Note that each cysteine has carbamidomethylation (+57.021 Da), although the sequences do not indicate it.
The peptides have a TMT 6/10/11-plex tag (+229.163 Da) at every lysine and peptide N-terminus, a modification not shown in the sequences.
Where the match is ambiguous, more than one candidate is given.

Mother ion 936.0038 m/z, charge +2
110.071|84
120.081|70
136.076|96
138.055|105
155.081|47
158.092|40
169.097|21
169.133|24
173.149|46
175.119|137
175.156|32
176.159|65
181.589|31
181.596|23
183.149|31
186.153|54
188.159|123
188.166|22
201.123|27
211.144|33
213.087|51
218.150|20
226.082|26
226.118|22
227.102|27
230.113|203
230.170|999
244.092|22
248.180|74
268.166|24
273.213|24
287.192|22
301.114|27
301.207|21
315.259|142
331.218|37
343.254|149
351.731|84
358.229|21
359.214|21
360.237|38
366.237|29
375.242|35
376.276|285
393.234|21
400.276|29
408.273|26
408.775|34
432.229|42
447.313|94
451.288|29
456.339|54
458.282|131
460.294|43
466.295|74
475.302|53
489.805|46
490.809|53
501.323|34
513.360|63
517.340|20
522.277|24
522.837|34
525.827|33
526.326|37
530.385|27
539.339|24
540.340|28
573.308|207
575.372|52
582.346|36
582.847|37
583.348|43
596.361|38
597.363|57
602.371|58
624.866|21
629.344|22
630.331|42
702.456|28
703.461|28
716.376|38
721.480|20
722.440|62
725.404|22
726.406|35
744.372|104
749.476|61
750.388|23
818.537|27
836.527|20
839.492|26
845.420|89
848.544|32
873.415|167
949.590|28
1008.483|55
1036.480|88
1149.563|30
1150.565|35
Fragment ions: 120.081: imm. F, 136.076: imm. Y, 230.170: whole tag, 301.114: internal GNE, 315.259: a1, 343.254: b1, 376.276: y1, 447.313: y2, 458.282: b2, 573.308: b3, 575.372: y3, 630.331: b4, 716.376: a5, 722.440: y4, 744.372: b5, 845.420: a6, 873.415: b6, 1008.483: a7, 1036.480: b7, 1149.563: b8, 1150.565: b8 13C
Matches:
1. LN[+0.9840]DGNEYLFQAK, probability 99%
PTMs: deamidation on N2
Theoretical neutral mass: 1869.9878 Da
Precursor error: +2.8 ppm
Matched intensity: 48%
Bonds covered: 11 of 11
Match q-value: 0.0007
Order not shown by the fragments: none

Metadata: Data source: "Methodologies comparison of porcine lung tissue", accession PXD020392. Sampled organism(s): Sus scrofa domesticus. Conditions of this sample: material: lung tissue; tmt mix: control and hydrogen sulfide inhalation lung samples; fraction: fraction 4. Cleavage enzyme: trypsin. Instrument and fragmentation method: Orbitrap Fusion Lumos, HCD.